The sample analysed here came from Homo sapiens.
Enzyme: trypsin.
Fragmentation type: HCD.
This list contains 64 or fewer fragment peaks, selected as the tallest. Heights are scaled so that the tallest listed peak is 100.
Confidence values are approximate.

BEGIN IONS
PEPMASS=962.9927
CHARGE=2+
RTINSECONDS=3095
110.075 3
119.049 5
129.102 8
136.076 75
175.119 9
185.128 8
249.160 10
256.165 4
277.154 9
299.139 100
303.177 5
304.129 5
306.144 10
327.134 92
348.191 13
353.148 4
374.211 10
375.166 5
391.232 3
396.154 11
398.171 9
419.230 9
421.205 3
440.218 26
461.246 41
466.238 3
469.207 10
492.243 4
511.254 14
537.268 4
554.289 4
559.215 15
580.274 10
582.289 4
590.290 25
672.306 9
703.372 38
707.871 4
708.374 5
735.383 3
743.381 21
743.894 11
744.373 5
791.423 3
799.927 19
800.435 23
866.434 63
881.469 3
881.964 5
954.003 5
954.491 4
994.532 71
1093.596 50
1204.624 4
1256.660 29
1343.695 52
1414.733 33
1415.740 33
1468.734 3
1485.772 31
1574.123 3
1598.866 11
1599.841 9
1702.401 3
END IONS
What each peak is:
m/z 175.119: y1
m/z 303.177: y3
m/z 374.211: y4
m/z 461.246: y5
m/z 590.290: y6
m/z 703.372: y7
m/z 866.434: y8
m/z 994.532: y9
m/z 1093.596: y10
m/z 1256.660: y11
m/z 1343.695: y12
m/z 1414.733: y13
m/z 707.871: y13²⁺
m/z 1485.772: y14
m/z 743.381: y14²⁺
m/z 1598.866: y15
m/z 799.927: y15²⁺
m/z 881.469: y16²⁺
m/z 327.134: b2
m/z 440.218: b3
m/z 511.254: b4
m/z 582.289: b5
m/z 1468.734: y14-NH3
m/z 791.423: y15-NH3²⁺
m/z 299.139: a2
m/z 185.128: internal-IA
m/z 249.160: internal-YI-CO
m/z 256.165: internal-IAA
m/z 277.154: internal-YI
m/z 348.191: internal-YIA
m/z 391.232: internal-YVK
m/z 419.230: internal-YIAA
m/z 421.205: internal-ASYV
m/z 136.076: Imm-Y
m/z 708.374: y13²⁺ isotope
m/z 800.435: y15²⁺ isotope
m/z 881.964: y16²⁺ isotope
m/z 1415.740: y13 isotope
Ranked matches: {"YYIAASYVKYLESAGAR": "99%"}
Modifications: none
Formula: C90H133N21O26
Calculated monoisotopic mass: 1923.9731 Da
Mass error: -1.2 ppm
Protein: Gamma-glutamyl hydrolase (GGH, Q92820)
Residues whose order the peaks leave open: G15-A16